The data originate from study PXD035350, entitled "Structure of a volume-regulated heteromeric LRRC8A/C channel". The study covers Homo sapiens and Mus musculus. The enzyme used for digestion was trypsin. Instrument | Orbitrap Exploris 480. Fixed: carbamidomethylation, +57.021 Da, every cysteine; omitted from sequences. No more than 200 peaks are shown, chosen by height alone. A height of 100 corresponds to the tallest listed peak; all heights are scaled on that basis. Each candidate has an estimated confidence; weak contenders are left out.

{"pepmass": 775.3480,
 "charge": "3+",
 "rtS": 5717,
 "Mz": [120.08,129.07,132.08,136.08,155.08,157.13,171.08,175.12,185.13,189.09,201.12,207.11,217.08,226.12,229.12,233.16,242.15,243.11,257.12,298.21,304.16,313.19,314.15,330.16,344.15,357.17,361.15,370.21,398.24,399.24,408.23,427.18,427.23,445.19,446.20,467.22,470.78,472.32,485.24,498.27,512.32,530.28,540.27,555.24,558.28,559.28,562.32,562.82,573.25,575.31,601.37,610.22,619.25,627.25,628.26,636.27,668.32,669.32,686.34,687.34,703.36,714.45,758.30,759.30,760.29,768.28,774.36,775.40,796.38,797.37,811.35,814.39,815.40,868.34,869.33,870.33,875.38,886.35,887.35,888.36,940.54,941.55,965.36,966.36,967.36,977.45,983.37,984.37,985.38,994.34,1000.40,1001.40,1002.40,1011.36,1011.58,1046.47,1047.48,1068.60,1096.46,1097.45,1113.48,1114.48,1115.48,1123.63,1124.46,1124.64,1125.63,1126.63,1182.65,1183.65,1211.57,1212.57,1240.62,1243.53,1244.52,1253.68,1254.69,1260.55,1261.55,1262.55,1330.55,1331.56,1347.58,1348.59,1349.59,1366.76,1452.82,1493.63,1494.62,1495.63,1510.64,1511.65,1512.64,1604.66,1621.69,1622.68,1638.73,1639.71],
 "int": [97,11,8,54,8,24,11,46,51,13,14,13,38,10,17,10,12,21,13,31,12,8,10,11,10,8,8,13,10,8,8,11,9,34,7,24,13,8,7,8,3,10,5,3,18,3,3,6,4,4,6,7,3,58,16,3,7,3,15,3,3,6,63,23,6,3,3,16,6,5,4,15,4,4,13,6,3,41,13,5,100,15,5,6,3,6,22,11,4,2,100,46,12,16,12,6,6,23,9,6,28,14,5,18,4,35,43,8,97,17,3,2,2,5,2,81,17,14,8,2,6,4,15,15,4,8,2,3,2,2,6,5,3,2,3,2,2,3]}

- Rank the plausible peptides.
  TDLDLQQYSFINQMCYER (very strong, 99%)

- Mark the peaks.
  - immonium F, 120.08
- immonium Y, 136.08
- y1, 175.12
- a2, 189.09
- int(DL-CO), 201.12
- b2, 217.08
- int(DL), 229.12
- int(LQ), 242.15
- int(NQ), 243.11
- int(QQ), 257.12
- y2, 304.16
- b3, 330.16
- int(DLD), 344.15
- int(DLQ), 357.17
- int(LQQ), 370.21
- b4-H2O, 427.18
- b4, 445.19
- b4 isotope, 446.20
- y3, 467.22
- int(DLQQ), 485.24
- a5, 530.28
- b5-H2O, 540.27
- b5, 558.28
- b5 isotope, 559.28
- y4-NH3, 610.22
- y4, 627.25
- y4 isotope, 628.26
- b6-H2O, 668.32
- b6-H2O isotope, 669.32
- b6, 686.34
- b6 isotope, 687.34
- y5, 758.30
- y5 isotope, 759.30
- b7-H2O, 796.38
- b7-NH3, 797.37
- y12-NH3 2+, 811.35
- b7, 814.39
- b7 isotope, 815.40
- y6-H2O, 868.34
- y6-NH3, 869.33
- y6-NH3 isotope, 870.33
- y13-NH3 2+, 875.38
- y6, 886.35
- y6 isotope, 887.35
- y6 2nd isotope, 888.36
- b8, 977.45
- y7-NH3, 983.37
- y7-NH3 isotope, 984.37
- y7-NH3 2nd isotope, 985.38
- y7, 1000.40
- y7 isotope, 1001.40
- y7 2nd isotope, 1002.40
- y8-NH3, 1096.46
- y8-NH3 isotope, 1097.45
- y8, 1113.48
- y8 isotope, 1114.48
- y8 2nd isotope, 1115.48
- y9-NH3, 1243.53
- y9-NH3 isotope, 1244.52
- y9, 1260.55
- y9 isotope, 1261.55
- y9 2nd isotope, 1262.55
- y10-NH3, 1330.55
- y10-NH3 isotope, 1331.56
- y10, 1347.58
- y10 isotope, 1348.59
- y10 2nd isotope, 1349.59
- y11-NH3, 1493.63
- y11-NH3 isotope, 1494.62
- y11-NH3 2nd isotope, 1495.63
- y11, 1510.64
- y11 isotope, 1511.65
- y11 2nd isotope, 1512.64
- y12-NH3, 1621.69
- y12-NH3 isotope, 1622.68
Probably mixed in: ALIAGGGAPEIELALR, charge 2, m/z 775.95; its peaks: b2 185.13, b3 298.21, y4 472.32, y5 601.37, y6 714.45, y8 940.54, y9 1011.58, y10 1068.60, y11 1125.63, y12 1182.65, y13 1253.68, y14 1366.76